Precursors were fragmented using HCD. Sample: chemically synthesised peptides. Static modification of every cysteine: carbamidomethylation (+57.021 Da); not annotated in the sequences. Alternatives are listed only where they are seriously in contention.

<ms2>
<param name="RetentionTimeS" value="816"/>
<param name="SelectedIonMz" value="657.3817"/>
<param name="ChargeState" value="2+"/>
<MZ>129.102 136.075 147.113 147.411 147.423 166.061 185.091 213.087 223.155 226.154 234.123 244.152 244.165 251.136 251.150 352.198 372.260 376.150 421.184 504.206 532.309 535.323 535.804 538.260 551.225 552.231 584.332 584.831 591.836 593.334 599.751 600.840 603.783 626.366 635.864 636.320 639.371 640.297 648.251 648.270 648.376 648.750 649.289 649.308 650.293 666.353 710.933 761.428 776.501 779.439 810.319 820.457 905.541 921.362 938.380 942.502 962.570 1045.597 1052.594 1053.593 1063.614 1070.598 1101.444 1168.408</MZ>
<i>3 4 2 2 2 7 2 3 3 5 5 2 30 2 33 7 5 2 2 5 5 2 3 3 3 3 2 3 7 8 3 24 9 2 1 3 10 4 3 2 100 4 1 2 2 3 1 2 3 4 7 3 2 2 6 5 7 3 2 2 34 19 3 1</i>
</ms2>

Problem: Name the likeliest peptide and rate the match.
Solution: IHTGEKLYKPK
Confidence: 0.99
Runners-up: none close

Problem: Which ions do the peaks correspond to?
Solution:
648.376	precursor-H2O^2
1063.614	y9
251.150	b2
244.165	y2
600.840	y10^2
1070.598	b9
962.570	y8
352.198	b3
591.836	y10-H2O^2
532.309	y9^2
226.154	y2-H2O
942.502	b8
372.260	y3
136.075	Y immonium
779.439	b7
1045.597	y9-H2O
129.102	y1-H2O
535.804	b9^2
223.155	a2
776.501	y6
666.353	b6
538.260	b5
535.323	y4
147.113	y1
761.428	b7-H2O
1053.593	b9-H2O 13C
584.332	b10^2
905.541	y7
1052.594	b9-H2O

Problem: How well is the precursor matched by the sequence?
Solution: That is an error of -1.1 ppm, since the calculated m/z is 657.3824.

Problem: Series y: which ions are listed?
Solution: y1, y2, y3, y4, y6, y7, y8, y9 and y10.